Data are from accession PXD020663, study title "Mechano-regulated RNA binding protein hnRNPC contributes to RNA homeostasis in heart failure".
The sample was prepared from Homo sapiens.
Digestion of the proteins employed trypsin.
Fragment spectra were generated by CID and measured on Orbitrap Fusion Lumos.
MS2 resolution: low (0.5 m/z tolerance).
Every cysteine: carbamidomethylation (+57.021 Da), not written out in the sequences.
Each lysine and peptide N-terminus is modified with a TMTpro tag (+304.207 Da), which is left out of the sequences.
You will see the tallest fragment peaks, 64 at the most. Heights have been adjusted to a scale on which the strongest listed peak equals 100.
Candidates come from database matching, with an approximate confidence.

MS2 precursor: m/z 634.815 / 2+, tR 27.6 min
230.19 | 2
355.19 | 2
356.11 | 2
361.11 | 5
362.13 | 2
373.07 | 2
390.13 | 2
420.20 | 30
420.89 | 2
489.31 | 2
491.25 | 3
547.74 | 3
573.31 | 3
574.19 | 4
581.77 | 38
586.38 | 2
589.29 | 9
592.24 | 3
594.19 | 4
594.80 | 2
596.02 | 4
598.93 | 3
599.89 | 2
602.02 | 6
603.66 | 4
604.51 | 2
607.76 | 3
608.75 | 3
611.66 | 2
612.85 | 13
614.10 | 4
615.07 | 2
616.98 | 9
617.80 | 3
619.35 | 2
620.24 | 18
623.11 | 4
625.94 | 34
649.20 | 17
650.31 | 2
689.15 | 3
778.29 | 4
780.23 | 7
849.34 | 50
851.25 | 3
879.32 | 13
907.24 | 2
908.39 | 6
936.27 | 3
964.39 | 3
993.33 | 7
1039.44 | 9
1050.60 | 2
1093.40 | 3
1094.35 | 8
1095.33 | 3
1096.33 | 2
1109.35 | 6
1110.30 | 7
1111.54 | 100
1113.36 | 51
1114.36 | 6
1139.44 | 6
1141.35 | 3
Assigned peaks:
y3-NH3: 373.07
y3: 390.13
b1: 420.20
y4: 489.31
b2: 491.25
a3: 592.24
b3: 620.24
parent-H2O^2: 625.94
y5: 649.20
y5+i: 650.31
y6: 778.29
b4: 780.23
y7: 849.34
b5: 879.32
b6: 993.33
b7: 1094.35
b7+i: 1095.33
Plausible peptides:
#1 DAECVNTR, high, 99%
Explained intensity: 36%
Backbone bonds with an ion: 7 of 7
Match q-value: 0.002
Source protein: Latent-transforming growth factor beta-binding protein 2 (LTBP2, Q14767)
Organism: Homo sapiens
Observed mass: 1267.615 Da
Residues whose order the peaks leave open: none